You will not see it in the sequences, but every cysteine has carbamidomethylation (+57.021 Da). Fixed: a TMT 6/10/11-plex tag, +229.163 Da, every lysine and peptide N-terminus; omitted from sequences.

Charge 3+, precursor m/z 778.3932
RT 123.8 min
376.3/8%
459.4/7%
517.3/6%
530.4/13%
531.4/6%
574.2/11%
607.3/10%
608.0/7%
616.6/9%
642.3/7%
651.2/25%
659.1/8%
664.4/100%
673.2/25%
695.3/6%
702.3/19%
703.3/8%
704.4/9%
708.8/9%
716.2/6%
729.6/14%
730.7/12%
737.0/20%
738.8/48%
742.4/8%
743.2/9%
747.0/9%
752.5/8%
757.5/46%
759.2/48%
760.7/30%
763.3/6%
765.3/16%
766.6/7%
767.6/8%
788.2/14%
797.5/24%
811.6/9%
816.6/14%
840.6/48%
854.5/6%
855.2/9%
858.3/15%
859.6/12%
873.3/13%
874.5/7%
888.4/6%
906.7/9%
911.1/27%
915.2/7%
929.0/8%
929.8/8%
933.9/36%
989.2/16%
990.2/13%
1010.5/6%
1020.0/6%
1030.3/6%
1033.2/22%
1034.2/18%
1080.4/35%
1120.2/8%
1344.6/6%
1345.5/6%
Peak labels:
574.2	y5
702.3	y6 +Q
759.2	y7 +G
858.3	y8 +V
651.2	y12++
742.4	b5
873.3	b6 +M
616.6	b9++ +CPT
1344.6	b10 +I
673.2	b10++
738.8	b11++ +M
816.6	b13++ +VG
1030.3	b17++
1080.4	b18++ +V
607.3	b9-H2O++
929.0	b15-H2O++
703.3	y6 M+1
874.5	b6 M+1
1345.5	b10 M+1
Plausible peptides:
1. QPLSSMCPTIMVGQDGQVR, probability 99%
Formula: C94[13C]4H166N27[15N]O31S3
Monoisotopic mass: 2332.1540 Da
Explained intensity: 32%
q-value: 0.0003
Neutral mass: 2332.158 Da

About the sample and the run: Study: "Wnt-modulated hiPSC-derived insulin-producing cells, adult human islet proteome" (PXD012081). Species: Homo sapiens. Sample conditions: run type: fraction series; material: hiPSC-derived pancreatic endocrine cells and adult pancreatic islets (mixed in TMT pool); extract: basic pH reversed-phase peptide fraction. The protease here was trypsin. Setup: Orbitrap Fusion, CID. Fragment masses are of low resolution, good to about 0.5 m/z.